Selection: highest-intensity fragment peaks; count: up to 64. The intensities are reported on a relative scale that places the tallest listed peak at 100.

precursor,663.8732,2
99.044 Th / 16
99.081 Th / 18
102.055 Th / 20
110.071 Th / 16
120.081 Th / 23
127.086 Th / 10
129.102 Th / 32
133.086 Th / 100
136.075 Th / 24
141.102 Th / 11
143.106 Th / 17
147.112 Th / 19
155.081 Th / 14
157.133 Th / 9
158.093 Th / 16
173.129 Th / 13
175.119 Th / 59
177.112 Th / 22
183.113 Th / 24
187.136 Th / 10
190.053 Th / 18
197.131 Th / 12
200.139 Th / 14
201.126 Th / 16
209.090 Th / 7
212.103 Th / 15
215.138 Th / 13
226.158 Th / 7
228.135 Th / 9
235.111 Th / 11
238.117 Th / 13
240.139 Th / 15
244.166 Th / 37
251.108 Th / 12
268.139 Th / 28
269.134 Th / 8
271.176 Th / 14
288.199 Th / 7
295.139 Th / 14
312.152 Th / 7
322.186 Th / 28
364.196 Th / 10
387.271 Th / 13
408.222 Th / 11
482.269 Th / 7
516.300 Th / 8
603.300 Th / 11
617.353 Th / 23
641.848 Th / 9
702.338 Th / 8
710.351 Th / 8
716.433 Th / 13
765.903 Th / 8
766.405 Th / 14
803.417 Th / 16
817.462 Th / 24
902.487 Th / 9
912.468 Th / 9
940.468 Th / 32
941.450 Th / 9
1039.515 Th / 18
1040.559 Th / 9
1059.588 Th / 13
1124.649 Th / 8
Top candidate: (-17.03)-QRLETVTEVIR [confident, 99%]
Molecular formula: C57H99N17O19
Calculated monoisotopic mass: 1325.7303 Da
Explained intensity: 29%
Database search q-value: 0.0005
Source protein: Jouberin (Ahi1, Q8K3E5)
Protein's organism: Mus musculus
Neutral mass: 1325.732 Da
Order not shown by the fragments: Q1-R2, L3-E4, T7-E8
Ions assigned: 102.055 imm E, 158.093 y1-NH3, 175.119 y1, 251.108 b2-NH3, 268.139 b2, 271.176 y2-NH3, 288.199 y2, 364.196 b3-NH3, 387.271 y3, 617.353 y5, 716.433 y6, 817.462 y7, 912.468 a8, 940.468 b8, 1039.515 b9, 1059.588 y9

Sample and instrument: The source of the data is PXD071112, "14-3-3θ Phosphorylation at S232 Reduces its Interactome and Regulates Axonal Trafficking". The biological material was derived from Mus musculus. Experimental condition: material: cerebral cortex; genotype: 14-3-3θ S232D knock-in; sex: male; time: 3 months of age; extract: anti-14-3-3θ immunoprecipitation. The peptides come from proteins digested with trypsin. Spectra were acquired by HCD fragmentation; the instrument was LTQ Orbitrap Velos.